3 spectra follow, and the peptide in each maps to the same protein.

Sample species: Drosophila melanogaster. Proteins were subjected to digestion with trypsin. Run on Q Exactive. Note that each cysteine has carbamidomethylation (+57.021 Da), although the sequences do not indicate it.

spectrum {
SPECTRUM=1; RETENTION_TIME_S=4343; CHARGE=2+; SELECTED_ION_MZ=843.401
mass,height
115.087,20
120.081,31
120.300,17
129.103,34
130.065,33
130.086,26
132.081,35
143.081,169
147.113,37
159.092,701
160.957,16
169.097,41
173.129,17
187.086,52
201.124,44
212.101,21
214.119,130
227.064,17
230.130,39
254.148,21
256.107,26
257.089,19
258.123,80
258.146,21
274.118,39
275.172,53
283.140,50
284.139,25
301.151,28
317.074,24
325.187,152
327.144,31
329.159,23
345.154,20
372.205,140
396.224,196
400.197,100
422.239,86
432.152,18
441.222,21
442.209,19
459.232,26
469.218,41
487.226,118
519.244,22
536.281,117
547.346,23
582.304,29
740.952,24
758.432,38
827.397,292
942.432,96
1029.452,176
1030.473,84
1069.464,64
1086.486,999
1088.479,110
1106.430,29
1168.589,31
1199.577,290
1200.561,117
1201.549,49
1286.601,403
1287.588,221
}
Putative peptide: AAAWSIGSDGSFNFQK
P(correct): 0.99
Peak identities: 147.113 = y1 | 275.172 = y2 | 422.239 = y3 | 536.281 = y4 | 827.397 = y7 | 942.432 = y8 | 1029.452 = y9 | 1086.486 = y10 | 1199.577 = y11 | 1286.601 = y12 | 143.081 = b2 | 214.119 = b3 | 400.197 = b4 | 487.226 = b5 | 129.103 = y1-H2O | 130.086 = y1-NH3 | 258.146 = y2-NH3 | 1069.464 = y10-NH3 | 469.218 = b5-H2O | 582.304 = b6-H2O | 115.087 = a2 | 372.205 = a4 | 459.232 = a5 | 173.129 = int SI-CO | 201.124 = int SI | 230.130 = int AW-CO | 256.107 = int WS-H2O | 258.123 = int AW | 274.118 = int WS | 327.144 = int AWS-H2O | 329.159 = int AAW | 345.154 = int AWS | 120.081 = F immonium | 159.092 = W immonium

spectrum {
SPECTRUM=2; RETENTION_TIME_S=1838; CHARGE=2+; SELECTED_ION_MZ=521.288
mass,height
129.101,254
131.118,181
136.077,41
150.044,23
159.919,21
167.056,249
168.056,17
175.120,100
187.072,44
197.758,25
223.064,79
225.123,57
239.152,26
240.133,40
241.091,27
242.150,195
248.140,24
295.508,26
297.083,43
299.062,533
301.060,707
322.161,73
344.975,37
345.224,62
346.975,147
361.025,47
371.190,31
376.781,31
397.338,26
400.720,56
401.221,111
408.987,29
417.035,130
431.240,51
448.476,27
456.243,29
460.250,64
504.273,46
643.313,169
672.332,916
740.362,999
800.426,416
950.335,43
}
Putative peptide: LQKPDDVAR
P(correct): 0.99
Peak identities: 175.120 = y1 | 345.224 = y3 | 460.250 = y4 | 672.332 = y6 | 800.426 = y7 | 400.720 = y7++ | 242.150 = b2 | 225.123 = b2-NH3

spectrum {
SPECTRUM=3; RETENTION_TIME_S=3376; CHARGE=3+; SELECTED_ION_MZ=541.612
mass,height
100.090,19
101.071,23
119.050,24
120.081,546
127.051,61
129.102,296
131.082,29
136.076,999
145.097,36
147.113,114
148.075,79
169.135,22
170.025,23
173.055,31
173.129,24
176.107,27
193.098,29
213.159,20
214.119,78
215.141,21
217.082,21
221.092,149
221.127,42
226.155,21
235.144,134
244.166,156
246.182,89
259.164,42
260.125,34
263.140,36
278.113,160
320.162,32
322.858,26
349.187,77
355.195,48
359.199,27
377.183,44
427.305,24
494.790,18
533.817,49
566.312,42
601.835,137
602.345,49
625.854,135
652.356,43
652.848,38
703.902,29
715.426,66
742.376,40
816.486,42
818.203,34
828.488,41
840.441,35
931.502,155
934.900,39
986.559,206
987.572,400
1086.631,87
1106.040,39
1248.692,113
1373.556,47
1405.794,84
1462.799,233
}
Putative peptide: GDFTASIDTLKTEPK
P(correct): 0.99
Peak identities: 147.113 = y1 | 244.166 = y2 | 602.345 = y5 | 715.426 = y6 | 816.486 = y7 | 931.502 = y8 | 566.312 = y10++ | 601.835 = y11++ | 652.356 = y12++ | 173.055 = b2 | 129.102 = y1-H2O | 226.155 = y2-H2O | 355.195 = y3-H2O | 260.125 = int TAS | 320.162 = int FTA | 120.081 = F immonium

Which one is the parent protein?
Apolipophorins (apolpp, Q9V496).